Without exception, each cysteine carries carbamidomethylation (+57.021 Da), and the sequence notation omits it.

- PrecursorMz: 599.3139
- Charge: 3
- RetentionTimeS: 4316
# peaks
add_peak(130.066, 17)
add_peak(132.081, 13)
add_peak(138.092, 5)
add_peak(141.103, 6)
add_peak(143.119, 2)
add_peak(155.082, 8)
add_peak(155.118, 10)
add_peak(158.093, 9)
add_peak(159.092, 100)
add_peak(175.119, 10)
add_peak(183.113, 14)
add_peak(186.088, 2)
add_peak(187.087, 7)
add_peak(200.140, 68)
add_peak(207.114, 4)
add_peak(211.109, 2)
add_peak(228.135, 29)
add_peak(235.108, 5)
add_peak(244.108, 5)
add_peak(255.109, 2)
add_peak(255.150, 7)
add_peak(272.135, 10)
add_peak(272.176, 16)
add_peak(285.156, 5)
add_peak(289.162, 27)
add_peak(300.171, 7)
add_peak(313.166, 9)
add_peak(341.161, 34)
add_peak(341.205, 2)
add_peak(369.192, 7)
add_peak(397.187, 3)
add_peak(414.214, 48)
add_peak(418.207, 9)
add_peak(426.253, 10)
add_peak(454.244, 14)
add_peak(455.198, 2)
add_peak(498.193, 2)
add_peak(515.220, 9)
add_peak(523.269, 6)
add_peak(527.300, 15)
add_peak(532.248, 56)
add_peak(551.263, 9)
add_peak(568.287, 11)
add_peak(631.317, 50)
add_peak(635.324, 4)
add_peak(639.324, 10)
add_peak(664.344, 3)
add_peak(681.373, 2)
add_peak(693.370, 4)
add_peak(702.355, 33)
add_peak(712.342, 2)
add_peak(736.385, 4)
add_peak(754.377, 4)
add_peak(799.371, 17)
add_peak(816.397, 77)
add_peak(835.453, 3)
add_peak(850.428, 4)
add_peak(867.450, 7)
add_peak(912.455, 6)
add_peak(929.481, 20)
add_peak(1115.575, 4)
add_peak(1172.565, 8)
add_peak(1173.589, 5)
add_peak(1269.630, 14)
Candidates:
1. NLWLPGWLNAVNENR (0.99)
Modifications: none; Formula: C82H122N24O22; Monoisotopic mass: 1794.9166 Da; Cleavages seen: 12 of 14; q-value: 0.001; Observed mass: 1794.920 Da; Residues the ladder does not order: N1-L2, P5-G6
Identified fragments: int. PG = 155.082 | y1-NH3 = 158.093 | imm W = 159.092 | y1 = 175.119 | int. NA = 186.088 | a2 = 200.140 | b2-NH3 = 211.109 | b2 = 228.135 | int. GW = 244.108 | y2-NH3 = 272.135 | int. LW-CO = 272.176 | int. NAV = 285.156 | y2 = 289.162 | int. LW = 300.171 | int. PGW = 341.161 | b3-NH3 = 397.187 | b3 = 414.214 | y3 = 418.207 | int. WLPG = 454.244 | y4-NH3 = 515.220 | b4 = 527.300 | y4 = 532.248 | int. PGWLN = 568.287 | y5 = 631.317 | y11^2 = 635.324 | int. PGWLNA = 639.324 | b6-NH3 = 664.344 | b6 = 681.373 | y6 = 702.355 | y7-NH3 = 799.371 | y7 = 816.397 | b7-NH3 = 850.428 | b7 = 867.450 | y8-NH3 = 912.455 | y8 = 929.481 | y11 = 1269.630

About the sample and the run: Digestion was done with trypsin. The spectra come from Q Exactive HF, and fragmentation was by HCD.